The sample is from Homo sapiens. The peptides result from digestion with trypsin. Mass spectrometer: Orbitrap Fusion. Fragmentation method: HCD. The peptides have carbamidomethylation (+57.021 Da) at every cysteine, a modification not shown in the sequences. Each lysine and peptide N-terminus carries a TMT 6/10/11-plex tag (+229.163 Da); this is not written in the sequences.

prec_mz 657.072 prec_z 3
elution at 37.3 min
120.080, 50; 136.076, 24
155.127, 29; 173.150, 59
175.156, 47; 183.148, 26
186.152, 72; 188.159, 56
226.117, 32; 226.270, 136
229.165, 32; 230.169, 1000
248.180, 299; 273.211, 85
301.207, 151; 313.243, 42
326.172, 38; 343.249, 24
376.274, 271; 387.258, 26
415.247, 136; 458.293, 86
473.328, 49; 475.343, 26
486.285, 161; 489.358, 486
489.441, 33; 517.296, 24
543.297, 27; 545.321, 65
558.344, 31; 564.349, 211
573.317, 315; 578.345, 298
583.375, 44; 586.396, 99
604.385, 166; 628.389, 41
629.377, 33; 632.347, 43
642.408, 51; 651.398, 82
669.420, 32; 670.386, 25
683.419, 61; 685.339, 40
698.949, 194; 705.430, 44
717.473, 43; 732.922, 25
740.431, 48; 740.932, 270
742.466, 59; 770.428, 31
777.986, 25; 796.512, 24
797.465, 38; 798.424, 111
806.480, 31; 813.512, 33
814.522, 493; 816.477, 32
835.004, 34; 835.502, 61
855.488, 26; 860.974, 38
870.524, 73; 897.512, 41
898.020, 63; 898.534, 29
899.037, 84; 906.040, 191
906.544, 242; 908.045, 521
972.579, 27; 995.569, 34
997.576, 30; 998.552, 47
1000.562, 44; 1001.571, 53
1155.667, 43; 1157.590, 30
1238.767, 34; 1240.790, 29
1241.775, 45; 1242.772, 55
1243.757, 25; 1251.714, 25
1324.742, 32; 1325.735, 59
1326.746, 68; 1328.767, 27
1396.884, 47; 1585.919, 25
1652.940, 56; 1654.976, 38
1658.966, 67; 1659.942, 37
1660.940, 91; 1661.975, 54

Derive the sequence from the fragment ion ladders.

The neutral mass calculated from the precursor m/z 657.072 and charge 3+ is 1968.194 Da.

y ions, from the C-terminus, starting at water plus a proton (19.018):
y1 376.274: +357.256 = K(+229.16)
y2 489.358: +113.084 = L/I
y3 604.385: +115.027 = D
y4 717.473: +113.088 = L/I
y5 814.522: +97.049 = P
y(n) 1396.884: +582.362 = a gap that this step does not resolve
Intact peptide (MH+) less the final y ion: 572.32 = a gap that this step does not resolve

Here is the b series, read from the N-terminus and starting from a proton (1.007):
b1 301.207: +300.200 = A with the terminal +229.16
b2 415.247: +114.040 = N
b3 486.285: +71.038 = A
b4 573.317: +87.032 = S
b6 798.424: +225.107 = a gap consistent with P + Q
b7 1155.667: +357.243 = K(+229.16)

What the steps support is ANAS{225.107}KPLDLK; they leave the rest open. L is written for L/I.

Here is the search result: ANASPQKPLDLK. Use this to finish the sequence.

PQ weighs 225.111, for the gap of 225.107.
Total: 1968.198 Da calculated, 1968.194 Da from the precursor.

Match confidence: 0.99
Assigned peaks:
int PQ 226.12
intact tag 230.17
a1 273.21
b1 301.21
int PLD 326.17
y1 376.27
a2 387.26
b2 415.25
a3 458.29
b3 486.29
y2 489.36
a4 545.32
b4 573.32
b7²⁺ 578.35
int PQK 583.38
y6²⁺ 586.40
y3 604.39
precursor-NH3³⁺ 651.40
b9²⁺ 683.42
y8²⁺ 698.95
y4 717.47
b10²⁺ 740.93
y9²⁺ 742.47
y10²⁺ 777.99
y5-H2O 796.51
b11²⁺ 797.47
b6 798.42
y5 814.52
y11²⁺ 835.00
y11²⁺ 13C 835.50
b7 1155.67
y8 1396.88